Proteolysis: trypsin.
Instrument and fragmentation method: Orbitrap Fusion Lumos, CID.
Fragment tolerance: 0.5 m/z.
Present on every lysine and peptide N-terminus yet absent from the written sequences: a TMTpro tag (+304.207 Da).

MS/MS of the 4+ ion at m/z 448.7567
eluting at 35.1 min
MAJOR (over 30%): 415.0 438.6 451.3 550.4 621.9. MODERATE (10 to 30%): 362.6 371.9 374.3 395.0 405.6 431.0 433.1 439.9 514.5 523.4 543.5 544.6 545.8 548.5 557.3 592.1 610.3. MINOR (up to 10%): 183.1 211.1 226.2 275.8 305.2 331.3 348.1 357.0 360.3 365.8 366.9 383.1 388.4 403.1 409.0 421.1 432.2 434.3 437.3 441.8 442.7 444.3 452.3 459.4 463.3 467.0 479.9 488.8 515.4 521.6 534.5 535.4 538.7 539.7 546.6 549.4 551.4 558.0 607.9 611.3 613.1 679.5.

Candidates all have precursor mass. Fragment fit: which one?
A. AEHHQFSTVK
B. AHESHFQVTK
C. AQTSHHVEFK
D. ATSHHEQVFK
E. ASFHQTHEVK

Best fit: E
Totals of matched b and y ions: 6 for A, 3 for B, 4 for C, 5 for D and 20 for E.

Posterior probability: 0.99
Labelled peaks: 226.2 y1++ | 374.3 b4++ | 395.0 y7+++ | 409.0 y4++ or b8-H2O+++ | 415.0 b8+++ | 438.6 b5++ | 451.3 y1+ | 452.3 y1+ isotope | 463.3 b2+ | 523.4 y6++ | 548.5 b7-H2O++ | 550.4 y2+ | 551.4 y2+ isotope | 557.3 b7++ | 592.1 y7++ | 610.3 b3+ | 611.3 b3+ isotope | 621.9 b8++ | 679.5 y3+